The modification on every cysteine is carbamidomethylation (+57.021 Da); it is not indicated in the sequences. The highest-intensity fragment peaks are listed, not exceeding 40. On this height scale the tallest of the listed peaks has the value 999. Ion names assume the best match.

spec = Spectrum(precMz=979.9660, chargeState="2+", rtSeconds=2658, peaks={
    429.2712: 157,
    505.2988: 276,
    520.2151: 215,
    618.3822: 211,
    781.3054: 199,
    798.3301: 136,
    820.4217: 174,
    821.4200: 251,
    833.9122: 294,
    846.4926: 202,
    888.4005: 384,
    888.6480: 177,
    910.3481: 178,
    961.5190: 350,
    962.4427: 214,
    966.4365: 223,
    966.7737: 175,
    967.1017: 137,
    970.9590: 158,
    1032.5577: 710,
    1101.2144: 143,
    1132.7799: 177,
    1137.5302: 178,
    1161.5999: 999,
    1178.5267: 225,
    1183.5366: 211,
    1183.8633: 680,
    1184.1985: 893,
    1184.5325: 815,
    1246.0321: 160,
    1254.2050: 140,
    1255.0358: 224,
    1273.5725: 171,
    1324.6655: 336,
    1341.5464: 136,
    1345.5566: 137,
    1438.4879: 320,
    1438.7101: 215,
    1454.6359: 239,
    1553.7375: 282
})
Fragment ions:
ion	m/z
y5	505.2988
y6	618.3822
b6-NH3	781.3054
b6	798.3301
y15++	833.9122
y8	846.4926
b7-NH3	910.3481
y9	961.5190
precursor-H2O++	970.9590
y10	1032.5577
y11	1161.5999
y12	1324.6655
b11	1341.5464
y13	1438.7101
b12	1454.6359
y14	1553.7375
Candidate sequences:
1) YELDNYEADDIIGTLSK, very high
Mods: none; Formula: C86H131N19O33; Theoretical neutral mass: 1957.9157 Da; Precursor error: +0.9 ppm; Residues whose order the peaks leave open: Y1-E2, D10-I11, G13-K17

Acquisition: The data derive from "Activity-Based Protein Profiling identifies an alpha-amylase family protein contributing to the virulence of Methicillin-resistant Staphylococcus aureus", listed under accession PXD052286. The analysed material came from Staphylococcus aureus. Conditions of this sample: strain: USA300 JE2; material: cells; medium: tryptic soy agar with 100 mM MgCl2; time: 24 h growth; extract: streptavidin enrichment of probe-labelled proteins. The digest was prepared with trypsin. The mass spectrometer used was LTQ Orbitrap, with CID as the fragmentation method.